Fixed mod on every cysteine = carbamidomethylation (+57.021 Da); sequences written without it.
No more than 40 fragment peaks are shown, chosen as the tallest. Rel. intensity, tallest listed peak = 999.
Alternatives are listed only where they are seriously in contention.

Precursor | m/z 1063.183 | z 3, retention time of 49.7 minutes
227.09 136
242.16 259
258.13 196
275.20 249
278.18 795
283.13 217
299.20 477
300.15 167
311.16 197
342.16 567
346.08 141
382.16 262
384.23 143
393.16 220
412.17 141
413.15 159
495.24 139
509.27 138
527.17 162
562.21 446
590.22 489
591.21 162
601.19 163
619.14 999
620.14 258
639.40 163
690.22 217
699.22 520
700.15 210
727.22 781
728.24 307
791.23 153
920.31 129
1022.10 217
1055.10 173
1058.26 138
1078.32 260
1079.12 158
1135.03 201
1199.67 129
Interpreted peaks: {"y2": 278.18, "y3": 393.16, "y5": 619.14, "y6": 690.22, "y7": 791.23, "y8": 920.31, "b2": 311.16, "b3": 382.16, "b5": 590.22, "b6": 727.22, "b7^2": 413.15, "b18^2": 1078.32, "b19^2": 1135.03, "y5-H2O": 601.19, "a2": 283.13, "b14^3 or a5": 562.21, "b5 iso1": 591.21, "y5 iso1": 620.14, "b6 iso1": 728.24}
Candidate sequences:
* FYAAHHPFTMPVREDLELIETAPEDMK - 0.99
Explained intensity: 58% | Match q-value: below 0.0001 | Source protein: Aspartate--tRNA(Asp/Asn) ligase (aspS, O32038) | Measured neutral mass: 3186.527 Da

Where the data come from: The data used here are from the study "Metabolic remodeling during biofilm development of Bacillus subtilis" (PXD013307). Organism: Bacillus subtilis subsp. subtilis NCIB 3610 = ATCC 6051 = DSM 10. Sample conditions: strain: NCIB 3610; material: pellicle biofilm cells; time: 32 h. The enzyme used for digestion was trypsin. MS/MS fragmentation: HCD. Fragment m/z values are accurate only to about 0.5.